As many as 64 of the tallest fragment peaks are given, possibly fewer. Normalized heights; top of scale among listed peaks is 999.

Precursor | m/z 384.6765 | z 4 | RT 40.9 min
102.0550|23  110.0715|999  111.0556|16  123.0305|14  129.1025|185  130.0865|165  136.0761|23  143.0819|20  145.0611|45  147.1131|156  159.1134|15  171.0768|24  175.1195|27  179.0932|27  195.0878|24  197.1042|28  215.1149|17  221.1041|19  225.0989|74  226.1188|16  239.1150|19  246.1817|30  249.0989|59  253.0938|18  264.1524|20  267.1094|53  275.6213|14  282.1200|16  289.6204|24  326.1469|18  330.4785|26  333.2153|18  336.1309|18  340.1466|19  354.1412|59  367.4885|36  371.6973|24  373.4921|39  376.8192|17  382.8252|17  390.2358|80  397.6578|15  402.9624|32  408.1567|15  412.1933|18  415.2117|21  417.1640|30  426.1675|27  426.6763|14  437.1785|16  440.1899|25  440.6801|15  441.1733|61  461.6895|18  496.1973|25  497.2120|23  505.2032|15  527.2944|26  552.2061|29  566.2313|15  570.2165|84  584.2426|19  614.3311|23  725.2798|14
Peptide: [Acetyl]-SHSTDHSGASHGSVK, probability 0.99
Mods: acetylation on the N-terminus
Elemental formula: C61H94N22O25
Calculated mass: 1534.6760 Da
Error: +0.6 ppm
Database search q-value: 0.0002
Measured neutral mass: 1534.677 Da
Stretches of unproven order: S1-H2, T4-D5
Assignments: 110.0715 imm(H), 129.1025 y1-H2O, 130.0865 y1-NH3, 147.1131 y1, 570.2165 b5, 390.2358 y4, 225.0989 internal-HS, 441.1733 internal-HSTD, 249.0989 b2-H2O, 354.1412 b3, 267.1094 b2, 145.0611 internal-SG, 246.1817 y2, 417.1640 b8-H2O++, 552.2061 b5-H2O, 197.1042 internal-HS-CO, 426.1675 b8++, 527.2944 y5, 496.1973 b10-H2O++, 371.6973 y8++, 195.0878 internal-HG, 614.3311 y6, 102.0550 a1, 415.2117 y9++, 264.1524 y5++, 239.1150 a2, 326.1469 a3, 253.0938 internal-DH, 336.1309 b3-H2O, 333.2153 y3, 461.6895 b9++, 382.8252 b11+++, 437.1785 b4-H2O, 282.1200 internal-HSG, 397.6578 b7++, 505.2032 b10++

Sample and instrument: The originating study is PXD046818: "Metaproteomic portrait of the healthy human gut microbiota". Recorded for this sample: organism: human gut metagenome; material: feces; clinical group: healthy. The enzyme used for digestion was trypsin. The spectra come from orbitrap, and fragmentation was by HCD.